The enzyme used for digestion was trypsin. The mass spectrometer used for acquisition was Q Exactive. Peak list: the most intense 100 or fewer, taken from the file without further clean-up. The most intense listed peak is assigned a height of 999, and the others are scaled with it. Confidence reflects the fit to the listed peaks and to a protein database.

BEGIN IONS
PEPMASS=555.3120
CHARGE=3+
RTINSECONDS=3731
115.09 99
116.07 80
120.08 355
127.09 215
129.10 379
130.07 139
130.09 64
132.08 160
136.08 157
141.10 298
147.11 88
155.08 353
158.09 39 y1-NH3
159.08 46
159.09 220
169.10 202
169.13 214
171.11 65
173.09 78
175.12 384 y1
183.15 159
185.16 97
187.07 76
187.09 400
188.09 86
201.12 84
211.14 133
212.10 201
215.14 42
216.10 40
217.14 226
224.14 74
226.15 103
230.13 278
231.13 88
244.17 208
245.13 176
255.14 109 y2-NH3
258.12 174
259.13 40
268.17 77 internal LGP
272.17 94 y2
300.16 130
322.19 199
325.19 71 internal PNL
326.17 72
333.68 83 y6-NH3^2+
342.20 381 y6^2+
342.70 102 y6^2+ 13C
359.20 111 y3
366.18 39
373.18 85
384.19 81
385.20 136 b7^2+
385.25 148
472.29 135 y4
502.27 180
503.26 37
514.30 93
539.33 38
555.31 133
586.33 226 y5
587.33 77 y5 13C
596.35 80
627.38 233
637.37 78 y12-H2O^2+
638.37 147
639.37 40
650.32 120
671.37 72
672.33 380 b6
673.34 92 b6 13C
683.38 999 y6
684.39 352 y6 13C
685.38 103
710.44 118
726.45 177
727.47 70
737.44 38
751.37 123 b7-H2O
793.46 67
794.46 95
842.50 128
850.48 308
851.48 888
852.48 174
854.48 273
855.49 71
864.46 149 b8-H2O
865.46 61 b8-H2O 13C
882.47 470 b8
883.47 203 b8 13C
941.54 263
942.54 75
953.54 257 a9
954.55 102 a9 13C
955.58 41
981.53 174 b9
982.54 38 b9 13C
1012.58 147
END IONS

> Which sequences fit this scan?
TRDELGPLVPNLSPR, probability 99%
Looks chimeric with: DALVIGPGIPR, charge 2, m/z 554.33; its peaks: b2 187.07, b3 300.16, y3 385.25, y5 539.33, y6 596.35